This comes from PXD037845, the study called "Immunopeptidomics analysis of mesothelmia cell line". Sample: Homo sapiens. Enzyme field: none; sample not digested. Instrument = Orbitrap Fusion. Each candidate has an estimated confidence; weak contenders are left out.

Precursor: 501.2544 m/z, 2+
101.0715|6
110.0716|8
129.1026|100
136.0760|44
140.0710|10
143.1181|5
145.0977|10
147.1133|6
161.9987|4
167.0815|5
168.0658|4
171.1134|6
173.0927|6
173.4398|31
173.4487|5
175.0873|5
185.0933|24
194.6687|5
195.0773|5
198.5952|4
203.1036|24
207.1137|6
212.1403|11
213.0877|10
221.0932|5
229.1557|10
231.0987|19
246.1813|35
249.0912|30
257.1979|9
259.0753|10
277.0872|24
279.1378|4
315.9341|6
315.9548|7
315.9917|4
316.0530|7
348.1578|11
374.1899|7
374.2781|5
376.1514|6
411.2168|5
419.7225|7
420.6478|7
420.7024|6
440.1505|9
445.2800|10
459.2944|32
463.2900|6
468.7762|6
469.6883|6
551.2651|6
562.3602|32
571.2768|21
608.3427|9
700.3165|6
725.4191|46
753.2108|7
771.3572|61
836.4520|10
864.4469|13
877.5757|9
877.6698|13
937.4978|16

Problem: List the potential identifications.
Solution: M[Oxidation]EYSTKKV
Conf.: 98%

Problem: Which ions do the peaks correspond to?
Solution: 246.1813 y2 +KV, 374.2781 y3 +K, 562.3602 y5 +ST, 725.4191 y6 +Y, 277.0872 b2 +M[Oxidation]E, 440.1505 b3 +Y, 229.1557 y2-NH3, 836.4520 y7-H2O, 213.0877 b2-CH4SO, 259.0753 b2-H2O, 376.1514 b3-CH4SO, 249.0912 a2, 445.2800 int(STKK), 136.0760 imm. Y